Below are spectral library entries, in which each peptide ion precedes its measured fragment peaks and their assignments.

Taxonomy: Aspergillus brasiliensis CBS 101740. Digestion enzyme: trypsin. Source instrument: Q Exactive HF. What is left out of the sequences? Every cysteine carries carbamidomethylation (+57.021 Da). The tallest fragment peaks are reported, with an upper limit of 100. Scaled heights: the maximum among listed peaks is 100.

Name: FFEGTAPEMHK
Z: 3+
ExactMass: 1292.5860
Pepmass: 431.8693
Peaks
98.984 75%;
101.071 9%;
102.055 5% = E immonium;
110.072 9% = H immonium;
119.049 4%;
120.081 100% = F immonium;
129.102 9% = y(1)-H2O;
130.050 4%;
130.086 4% = y(1)-NH3;
136.075 55%;
138.370 3%;
139.537 3%;
147.112 6% = y(1);
156.075 4%;
158.092 5%;
167.055 8%;
172.107 4%;
175.118 18%;
185.164 5%;
208.953 26%;
210.949 15%;
214.130 4%;
214.535 7%;
215.114 8%;
232.139 12%;
249.121 10%;
267.149 15% = a(2);
270.107 8%;
272.171 4%;
277.118 8%;
284.172 7% = y(2);
295.141 6% = b(2);
302.571 6%;
312.152 4% = y(5)-H2O++;
320.918 4%;
321.156 10% = y(5)++;
323.588 5%;
337.606 4%;
344.973 9%;
345.224 33%;
346.689 4%;
359.027 5%;
361.025 44%;
362.022 7%;
415.212 4% = y(3);
416.208 3%;
419.236 5%;
428.260 5%;
444.293 25%;
472.286 4%;
529.305 9%;
539.302 4%;
555.323 13%;
557.303 33%;
572.344 8%;
587.312 12%;
641.307 17% = y(5);
709.164 4%;
720.365 8%;
721.357 4%;
848.423 7%;
870.415 6% = y(8)
Estimated probability: 0.99

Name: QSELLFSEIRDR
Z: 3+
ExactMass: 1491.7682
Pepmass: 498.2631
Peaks
108.363 12%;
110.071 14%;
120.081 100% = F immonium;
129.102 44%;
136.076 28%;
138.382 14%;
147.113 27%;
147.687 16%;
157.134 34%;
159.091 26%;
170.093 18%;
171.802 12%;
173.128 24%;
175.119 76% = y(1);
185.129 32%;
185.165 34%;
215.139 21%;
219.181 14%;
233.542 15%;
239.563 14%;
264.134 13%;
280.169 40% = y(4)++;
328.817 15%;
461.742 70% = y(7)++;
486.259 16%;
492.260 63% = precursor-H2O+++;
518.284 58% = y(8)++;
574.823 40% = y(9)++;
620.312 16%;
637.326 17%;
639.344 26% = y(10)++;
682.857 33% = y(11)++;
725.467 19%;
739.363 16%;
784.400 31%;
862.520 26%;
912.193 17%;
1363.743 16%
Estimated probability: 0.99

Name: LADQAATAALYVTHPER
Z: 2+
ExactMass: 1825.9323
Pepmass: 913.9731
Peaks
153.402 27%;
214.058 37%;
302.625 48%;
303.338 26%;
395.728 28%;
401.215 51% = y(3);
455.096 27%;
738.383 38% = y(6);
901.444 63% = y(7);
1014.545 67% = y(8);
1085.562 97% = y(9);
1156.596 64% = y(10);
1257.653 100% = y(11);
1328.679 81% = y(12);
1329.657 31%;
1399.749 59% = y(13)
Estimated probability: 0.99